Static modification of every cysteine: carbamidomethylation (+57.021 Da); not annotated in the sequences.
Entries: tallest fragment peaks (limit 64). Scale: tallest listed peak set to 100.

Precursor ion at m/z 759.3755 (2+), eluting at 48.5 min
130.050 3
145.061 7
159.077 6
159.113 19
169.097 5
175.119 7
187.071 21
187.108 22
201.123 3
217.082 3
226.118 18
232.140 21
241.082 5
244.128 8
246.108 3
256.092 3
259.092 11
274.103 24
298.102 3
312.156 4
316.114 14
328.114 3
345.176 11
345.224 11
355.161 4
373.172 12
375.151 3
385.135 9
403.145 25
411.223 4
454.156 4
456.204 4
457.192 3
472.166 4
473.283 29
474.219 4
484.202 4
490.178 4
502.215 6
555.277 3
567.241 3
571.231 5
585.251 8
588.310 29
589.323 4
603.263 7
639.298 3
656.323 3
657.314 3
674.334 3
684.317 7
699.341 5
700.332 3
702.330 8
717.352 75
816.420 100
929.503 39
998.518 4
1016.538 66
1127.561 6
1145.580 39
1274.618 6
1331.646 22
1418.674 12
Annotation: 145.061 SG internal | 159.077 GE-CO internal | 159.113 a2+ | 169.097 b2-H2O+ | 175.119 y1+ | 187.071 GE internal | 187.108 b2+ | 201.123 SL internal | 217.082 ES internal | 226.118 b3-H2O+ | 232.140 y2+ | 241.082 EE-H2O internal | 244.128 b3+ | 256.092 SGE-H2O internal | 259.092 EE internal | 274.103 SGE internal | 298.102 GEE-H2O internal | 316.114 GEE internal | 345.176 a4+ | 345.224 y3+ | 355.161 b4-H2O+ | 373.172 b4+ | 403.145 SGEE internal | 473.283 y4+ | 474.219 a5+ | 484.202 b5-H2O+ | 502.215 b5+ | 571.231 b6-H2O+ | 588.310 y5+ | 657.314 y12-H2O++ | 674.334 a7+ | 684.317 b7-H2O+ | 699.341 y6-H2O+ | 700.332 y6-NH3+ | 702.330 b7+ | 717.352 y6+ | 816.420 y7+ | 929.503 y8+ | 998.518 y9-H2O+ | 1016.538 y9+ | 1127.561 y10-H2O+ | 1145.580 y10+ | 1274.618 y11+ | 1331.646 y12+ | 1418.674 y13+
Top hit: VSGEESLVEDQLGR
Est. probability: 99%
Modified residues: none | Formula: C62H104N18O26 | Monoisotopic mass: 1516.7369 Da | Matched intensity: 90% | Cleavages seen: 13 of 13 | Order not fixed by the main ion series: none

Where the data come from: Sample organism: Myxococcus xanthus DK 1622. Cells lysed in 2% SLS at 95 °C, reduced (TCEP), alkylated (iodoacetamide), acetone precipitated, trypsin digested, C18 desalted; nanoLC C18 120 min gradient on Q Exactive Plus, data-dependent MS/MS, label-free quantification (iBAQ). Sample details: strain: DK1622 derivative. Proteolytic enzyme: trypsin.